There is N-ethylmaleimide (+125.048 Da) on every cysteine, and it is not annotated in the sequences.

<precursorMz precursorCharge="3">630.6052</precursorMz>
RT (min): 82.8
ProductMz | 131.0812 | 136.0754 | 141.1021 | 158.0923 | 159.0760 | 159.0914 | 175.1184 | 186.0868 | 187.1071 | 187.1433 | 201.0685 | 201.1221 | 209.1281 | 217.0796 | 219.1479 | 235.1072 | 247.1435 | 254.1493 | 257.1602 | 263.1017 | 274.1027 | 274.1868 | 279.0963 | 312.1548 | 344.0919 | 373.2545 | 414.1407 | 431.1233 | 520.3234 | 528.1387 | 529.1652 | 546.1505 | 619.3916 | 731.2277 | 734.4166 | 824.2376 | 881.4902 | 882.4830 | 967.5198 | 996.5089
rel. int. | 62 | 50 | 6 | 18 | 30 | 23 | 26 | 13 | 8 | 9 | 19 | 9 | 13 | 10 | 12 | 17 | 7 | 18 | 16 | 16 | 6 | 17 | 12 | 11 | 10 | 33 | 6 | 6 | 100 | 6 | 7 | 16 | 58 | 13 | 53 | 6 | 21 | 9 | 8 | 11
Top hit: NACDSDYDFDVFVVR (0.99)
Elemental formula: C83H116N20O29S | Theoretical neutral mass: 1888.7938 Da | Bond coverage: 12 of 14 | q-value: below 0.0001 | Protein: NADH dehydrogenase [ubiquinone] flavoprotein 1, mitochondrial (Ndufv1, A0A8I6ALF5) | Residues: 185-199 | Residues the ladder does not order: N1-A2, S5-D6
Annotated peaks:
520.3234: y4
619.3916: y5
734.4166: y6
136.0754: imm(Y)
373.2545: y3
175.1184: y1
881.4902: y7
158.0923: a2
235.1072: internal-DF-CO
274.1868: y2
263.1017: internal-DF
546.1505: internal-CDSD
257.1602: y2-NH3
731.2277: b6
186.0868: b2
279.0963: internal-DY
219.1479: internal-VF-CO
996.5089: y8
344.0919: internal-CD
529.1652: b4
247.1435: internal-VF
431.1233: internal-CDS
414.1407: b3

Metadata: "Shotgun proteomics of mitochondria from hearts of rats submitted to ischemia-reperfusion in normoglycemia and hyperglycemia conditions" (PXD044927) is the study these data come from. Sample origin: Rattus norvegicus. Experimental condition: material: cardiac mitochondria; treatment: ex vivo ischemia-reperfusion; medium: hyperglycemic Krebs-Henseleit buffer. Digested with trypsin. What were the spectra measured on? Q Exactive HF.